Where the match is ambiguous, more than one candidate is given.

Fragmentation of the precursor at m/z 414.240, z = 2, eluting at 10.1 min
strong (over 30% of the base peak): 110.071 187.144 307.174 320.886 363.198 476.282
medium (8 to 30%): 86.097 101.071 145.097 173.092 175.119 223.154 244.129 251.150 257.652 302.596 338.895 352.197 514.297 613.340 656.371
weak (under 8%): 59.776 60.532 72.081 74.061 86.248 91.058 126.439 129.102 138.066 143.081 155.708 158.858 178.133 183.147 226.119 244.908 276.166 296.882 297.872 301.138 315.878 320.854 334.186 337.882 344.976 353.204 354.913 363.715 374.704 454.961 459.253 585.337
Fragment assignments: 175.119 y1 +R, 276.166 y2 +T, 363.198 y3 +S, 476.282 y4 +I, 613.340 y5 +H, 307.174 y5^2, 363.715 y6^2 +L, 352.197 b3 +TLH, 459.253 y4-NH3, 334.186 b3-H2O, 74.061 a1, 187.144 a2, 223.154 internal LH-CO, 251.150 internal LH, 86.097 imm L/I, 110.071 imm H
Best match: TLHISTR (almost certain)
Modifications: none
Formula: C35H62N12O11
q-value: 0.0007
Taxon: Aspergillus brasiliensis
Residues the ladder does not order: none
Probably co-isolated: TAAAPIER/2 at m/z 414.73, with 173.092 b2, 244.129 b3, 514.297 y4, 585.337 y5, 656.371 y6

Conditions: Species sampled: Aspergillus brasiliensis CBS 101740. Sample details: strain: CBS 101740; material: conidia; treatment: untreated control; dose: 0 J/cm2. Peptides were produced with trypsin as the protease. The peptides were measured on Q Exactive HF.